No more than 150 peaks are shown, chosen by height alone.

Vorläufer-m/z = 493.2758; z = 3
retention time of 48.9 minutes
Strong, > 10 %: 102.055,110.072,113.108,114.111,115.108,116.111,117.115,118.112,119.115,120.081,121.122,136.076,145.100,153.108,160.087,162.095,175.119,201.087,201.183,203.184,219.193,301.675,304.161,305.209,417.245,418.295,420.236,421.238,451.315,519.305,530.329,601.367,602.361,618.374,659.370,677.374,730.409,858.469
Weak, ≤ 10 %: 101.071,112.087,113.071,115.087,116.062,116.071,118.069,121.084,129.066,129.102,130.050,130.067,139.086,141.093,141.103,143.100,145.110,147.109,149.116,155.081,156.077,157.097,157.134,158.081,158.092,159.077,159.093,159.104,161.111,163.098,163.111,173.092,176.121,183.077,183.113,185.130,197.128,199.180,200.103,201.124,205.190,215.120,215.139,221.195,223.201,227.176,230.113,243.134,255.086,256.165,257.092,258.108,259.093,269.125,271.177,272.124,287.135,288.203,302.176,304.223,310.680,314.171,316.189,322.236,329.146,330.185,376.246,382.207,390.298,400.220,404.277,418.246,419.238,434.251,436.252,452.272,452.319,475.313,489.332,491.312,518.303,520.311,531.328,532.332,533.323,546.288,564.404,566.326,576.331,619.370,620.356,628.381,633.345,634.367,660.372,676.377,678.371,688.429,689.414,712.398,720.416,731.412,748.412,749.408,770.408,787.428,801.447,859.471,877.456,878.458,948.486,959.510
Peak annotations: 175.119 [y1], 304.161 [y2], 417.245 [y3], 530.329 [y4], 601.367 [y5], 730.409 [y6], 801.447 [y7], 858.469 [y8], 959.510 [y9], 420.236 [b1], 519.305 [b2], 620.356 [b3], 677.374 [b4], 748.412 [b5], 877.456 [b6], 948.486 [b7], 158.092 [y1-NH3], 287.135 [y2-NH3], 400.220 [y3-NH3], 712.398 [y6-H2O], 659.370 [b4-H2O], 491.312 [a2], 720.416 [a5], 101.071 [int GA-CO], 129.066 [int GA], 157.134 [int AL-CO], 159.077 [int TG], 173.092 [int AE-CO], 183.077 [int AE-H2O], 183.113 [int VT-H2O], 185.130 [int AL], 199.180 [int LL-CO], 201.087 [int AE], 201.124 [int VT], 215.139 [int LE-CO], 227.176 [int LL], 230.113 [int TGA], 243.134 [int LE], 258.108 [int GAE], 272.124 [int AEA], 314.171 [int EAL], 329.146 [int GAEA], 102.055 [imm(E)], 112.087 [imm(R-NH3)], 113.108 [reporter ion], 114.111 [reporter ion], 115.108 [reporter ion], 116.111 [reporter ion], 117.115 [reporter ion], 118.112 [reporter ion], 119.115 [reporter ion], 121.122 [reporter ion], 130.067 [int GA 13C], 176.121 [y1 13C], 418.246 [y3 13C], 421.238 [b1 13C], 520.311 [b2 13C], 531.328 [y4 13C], 532.332 [y4 13C2], 660.372 [b4-H2O 13C], 678.371 [b4 13C], 731.412 [y6 13C], 749.408 [b5 13C], 859.471 [y8 13C], 878.458 [b6 13C]
Suggested sequence: (itraq8)-DVTGAEALLER
Chance of being right: 99%
Runners-up: -
PTMs: an iTRAQ 8-plex tag on the N-terminus; Elemental formula: C56[13C]7H108N17[15N]O22; Calculated mass: 1476.8091 Da; Precursor error: -2.4 ppm; Intensity explained: 60%; Cleavages seen: 10 of 10; Protein: Spectrin alpha chain, non-erythrocytic 1 (SPTAN1, Q13813); Position in protein: 1370-1380; Organism: Homo sapiens

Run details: The sample originates from Homo sapiens. Sample conditions: material: uterosacral ligament connective tissue. The protein sample was treated with trypsin for digestion. Recorded on Q Exactive.